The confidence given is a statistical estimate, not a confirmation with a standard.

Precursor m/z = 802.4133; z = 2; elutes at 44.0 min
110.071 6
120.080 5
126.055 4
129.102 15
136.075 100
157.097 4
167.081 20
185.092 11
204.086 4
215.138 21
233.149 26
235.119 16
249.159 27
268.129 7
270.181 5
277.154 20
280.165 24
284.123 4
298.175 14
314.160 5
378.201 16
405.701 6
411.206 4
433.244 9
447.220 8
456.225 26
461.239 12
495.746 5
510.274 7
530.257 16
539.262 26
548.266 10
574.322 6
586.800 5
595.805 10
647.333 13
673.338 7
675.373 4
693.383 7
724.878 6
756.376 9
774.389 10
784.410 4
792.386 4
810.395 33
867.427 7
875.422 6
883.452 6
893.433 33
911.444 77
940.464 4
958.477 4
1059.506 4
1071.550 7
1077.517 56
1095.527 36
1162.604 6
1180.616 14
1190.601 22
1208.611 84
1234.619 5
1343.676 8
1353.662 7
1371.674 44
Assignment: HPPICVYTPSLYLT [0.99]
Modifications: none
Mass error: +0.3 ppm
Cleavages seen: 8 of 13
Organism: Diaphorina citri
Peak identities: immonium H at 110.071, immonium Y at 136.075, internal-PS-CO at 157.097, internal-PS-H2O at 167.081, internal-PS at 185.092, y2-H2O at 215.138, y2 at 233.149, b2 at 235.119, internal-LY-CO at 249.159, internal-LY at 277.154, internal-PSL-H2O at 280.165, internal-PSL at 298.175, b3-H2O at 314.160, y3-H2O at 378.201, b7^2+ at 405.701, internal-PPIC at 411.206, b8-H2O^2+ at 447.220, b8^2+ at 456.225, internal-VYTP at 461.239, b9-H2O^2+ at 495.746, internal-PPICV at 510.274, b5-H2O at 530.257, b10-H2O^2+ at 539.262, b5 at 548.266, internal-PSLYL at 574.322, b11-H2O^2+ at 595.805, b6 at 647.333, internal-PPICVY at 673.338, y6-H2O at 675.373, y6 at 693.383, b7-H2O at 792.386, b7 at 810.395, a8 at 883.452, b8-H2O at 893.433, b8 at 911.444, b10-H2O at 1077.517, b10 at 1095.527, a11 at 1180.616, b11-H2O at 1190.601, b11 at 1208.611, a12 at 1343.676, b12-H2O at 1353.662, b12 at 1371.674

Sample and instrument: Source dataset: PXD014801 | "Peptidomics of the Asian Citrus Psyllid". Sample source (organism): Diaphorina citri. Was there a digestion step? No, the peptides were measured without protease treatment. MS/MS acquired on Orbitrap Fusion Lumos.